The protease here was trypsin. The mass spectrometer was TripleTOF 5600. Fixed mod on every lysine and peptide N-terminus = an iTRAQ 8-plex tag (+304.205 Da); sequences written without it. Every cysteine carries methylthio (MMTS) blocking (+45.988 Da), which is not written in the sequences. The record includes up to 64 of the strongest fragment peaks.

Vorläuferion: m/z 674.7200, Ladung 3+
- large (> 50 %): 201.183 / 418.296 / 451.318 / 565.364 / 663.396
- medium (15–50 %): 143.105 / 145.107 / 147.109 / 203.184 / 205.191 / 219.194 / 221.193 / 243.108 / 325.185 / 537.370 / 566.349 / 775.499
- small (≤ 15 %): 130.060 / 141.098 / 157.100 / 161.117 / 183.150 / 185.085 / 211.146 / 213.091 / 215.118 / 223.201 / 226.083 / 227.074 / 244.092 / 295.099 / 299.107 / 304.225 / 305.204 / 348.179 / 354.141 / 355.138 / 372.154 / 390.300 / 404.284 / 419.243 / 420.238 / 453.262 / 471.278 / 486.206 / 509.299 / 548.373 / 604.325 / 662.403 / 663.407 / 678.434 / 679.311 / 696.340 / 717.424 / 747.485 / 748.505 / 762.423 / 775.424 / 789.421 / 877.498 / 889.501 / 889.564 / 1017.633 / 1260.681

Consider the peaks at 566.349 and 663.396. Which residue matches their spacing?
Delta = 97.047; match: proline (P) (residue mass 97.053).

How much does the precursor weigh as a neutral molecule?
Neutral mass: 2021.138 Da; formula: (m/z − 1.00728) × 3.

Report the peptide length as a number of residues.
The peptide has 12 residues.

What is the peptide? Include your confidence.
LFPLNQQDVPDK [high]

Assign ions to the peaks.
451.318 = y1; 566.349 = y2; 663.396 = y3; 877.498 = y5; 418.296 = b1; 565.364 = b2; 775.499 = b4; 1260.681 = b8; 390.300 = a1; 537.370 = a2; 243.108 = int NQ; 244.092 = int QD; 325.185 = int PLN

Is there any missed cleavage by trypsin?
None were missed.